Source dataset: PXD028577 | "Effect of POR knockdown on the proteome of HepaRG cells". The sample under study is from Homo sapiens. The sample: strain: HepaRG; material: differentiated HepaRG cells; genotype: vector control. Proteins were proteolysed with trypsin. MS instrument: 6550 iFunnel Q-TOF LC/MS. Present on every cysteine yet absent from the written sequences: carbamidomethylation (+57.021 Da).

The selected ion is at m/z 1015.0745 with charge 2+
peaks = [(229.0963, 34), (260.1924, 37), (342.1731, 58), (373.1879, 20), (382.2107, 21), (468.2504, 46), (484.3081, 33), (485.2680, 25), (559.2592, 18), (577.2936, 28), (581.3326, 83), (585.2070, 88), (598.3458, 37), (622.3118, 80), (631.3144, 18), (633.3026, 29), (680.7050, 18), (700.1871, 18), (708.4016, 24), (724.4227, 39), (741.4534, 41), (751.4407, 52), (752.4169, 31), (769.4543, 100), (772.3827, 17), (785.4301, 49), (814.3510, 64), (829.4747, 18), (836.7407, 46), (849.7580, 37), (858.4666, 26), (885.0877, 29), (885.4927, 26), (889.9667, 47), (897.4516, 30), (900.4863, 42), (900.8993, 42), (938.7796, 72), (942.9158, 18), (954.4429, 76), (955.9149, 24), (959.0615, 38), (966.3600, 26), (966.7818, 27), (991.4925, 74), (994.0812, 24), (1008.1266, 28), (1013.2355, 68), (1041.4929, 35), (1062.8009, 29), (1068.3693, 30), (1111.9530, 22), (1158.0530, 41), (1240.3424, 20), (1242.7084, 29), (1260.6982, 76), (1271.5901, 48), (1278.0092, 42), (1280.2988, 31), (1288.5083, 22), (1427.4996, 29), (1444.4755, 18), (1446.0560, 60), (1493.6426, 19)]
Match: unassigned
Measured neutral mass: 2028.134 Da